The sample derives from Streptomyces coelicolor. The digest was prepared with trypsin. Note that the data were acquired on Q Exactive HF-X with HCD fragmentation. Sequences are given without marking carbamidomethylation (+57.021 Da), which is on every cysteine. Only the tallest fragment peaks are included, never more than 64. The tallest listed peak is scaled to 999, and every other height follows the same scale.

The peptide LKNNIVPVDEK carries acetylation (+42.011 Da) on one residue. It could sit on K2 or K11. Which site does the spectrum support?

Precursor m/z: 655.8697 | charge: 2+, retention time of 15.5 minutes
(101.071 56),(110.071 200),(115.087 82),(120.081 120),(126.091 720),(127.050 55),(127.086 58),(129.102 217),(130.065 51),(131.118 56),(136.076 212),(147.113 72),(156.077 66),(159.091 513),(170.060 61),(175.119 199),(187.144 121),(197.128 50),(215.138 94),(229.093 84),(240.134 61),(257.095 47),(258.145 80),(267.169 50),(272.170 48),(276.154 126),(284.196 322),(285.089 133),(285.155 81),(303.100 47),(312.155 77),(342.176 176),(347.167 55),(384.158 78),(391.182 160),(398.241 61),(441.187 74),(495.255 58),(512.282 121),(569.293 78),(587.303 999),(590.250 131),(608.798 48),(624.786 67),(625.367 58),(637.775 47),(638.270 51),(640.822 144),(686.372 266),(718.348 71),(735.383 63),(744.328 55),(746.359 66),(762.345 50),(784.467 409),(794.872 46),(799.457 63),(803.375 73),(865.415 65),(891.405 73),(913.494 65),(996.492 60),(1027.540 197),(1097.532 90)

For b2 at 284.196, y5 at 587.303 and y6 at 686.372, K2 gives a match and placement on K11 gives none. The modified site is K2, giving LK[+42.0106]NNIVPVDEK.

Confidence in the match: 99%
Fragment annotation:
mz,ion
587.303,y5
126.091,K(ac)-NH3 immonium
284.196,b2
686.372,y6
129.102,y1-H2O
1027.540,y9
342.176,int(NNI)
391.182,y3
276.154,y2
512.282,b4
258.145,y2-H2O
569.293,y5-H2O
312.155,int(PVD)
147.113,y1
913.494,y8
799.457,y7
398.241,b3
625.367,b5
495.255,b4-NH3
267.169,b2-NH3